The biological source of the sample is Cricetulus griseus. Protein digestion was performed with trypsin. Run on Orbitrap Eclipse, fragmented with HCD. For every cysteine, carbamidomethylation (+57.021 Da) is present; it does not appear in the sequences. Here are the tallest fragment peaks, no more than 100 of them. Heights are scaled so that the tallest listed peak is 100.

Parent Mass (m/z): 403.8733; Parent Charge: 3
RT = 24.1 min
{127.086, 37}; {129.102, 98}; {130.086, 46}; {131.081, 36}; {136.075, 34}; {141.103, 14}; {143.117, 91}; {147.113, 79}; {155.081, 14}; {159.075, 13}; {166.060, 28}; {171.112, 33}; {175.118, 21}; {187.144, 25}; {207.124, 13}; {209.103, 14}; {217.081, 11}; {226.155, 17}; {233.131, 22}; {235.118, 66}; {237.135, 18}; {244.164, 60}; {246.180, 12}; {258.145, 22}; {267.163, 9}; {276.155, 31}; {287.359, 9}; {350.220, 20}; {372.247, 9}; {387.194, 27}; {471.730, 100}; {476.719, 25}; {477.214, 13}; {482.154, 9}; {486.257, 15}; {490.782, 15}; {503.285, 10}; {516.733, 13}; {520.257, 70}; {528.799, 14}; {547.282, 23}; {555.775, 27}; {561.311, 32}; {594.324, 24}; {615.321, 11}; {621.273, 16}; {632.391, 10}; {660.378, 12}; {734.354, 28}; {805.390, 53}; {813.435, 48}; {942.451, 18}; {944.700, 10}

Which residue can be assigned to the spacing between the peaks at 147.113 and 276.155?
Gap: 129.042 | Match: glutamate (E) | Residue mass: 129.043

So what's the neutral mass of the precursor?
1208.598 Da, calculated as (m/z − 1.00728) × 3.

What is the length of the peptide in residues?
Peptide length = 11 residues.

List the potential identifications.
1. VAPHALSEEEK (secure, 99%)

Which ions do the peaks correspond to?
471.730 → y8(2+)
129.102 → y1-H2O
143.117 → a2
147.113 → y1
520.257 → y9(2+)
235.118 → int(PH)
805.390 → y7
130.086 → y1-NH3
171.112 → b2
276.155 → y2
734.354 → y6
555.775 → y10(2+)
258.145 → y2-H2O
942.451 → y8
621.273 → y5
209.103 → int(HA)
207.124 → int(PH-CO)
217.081 → int(SE)

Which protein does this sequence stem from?
Importin-11 (Ipo11, A0A8C2LVK9), residues 77 to 87; the same sequence is also encoded elsewhere (other genes: 1).

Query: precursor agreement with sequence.
Calculated m/z: 403.8752; error: -4.7 ppm.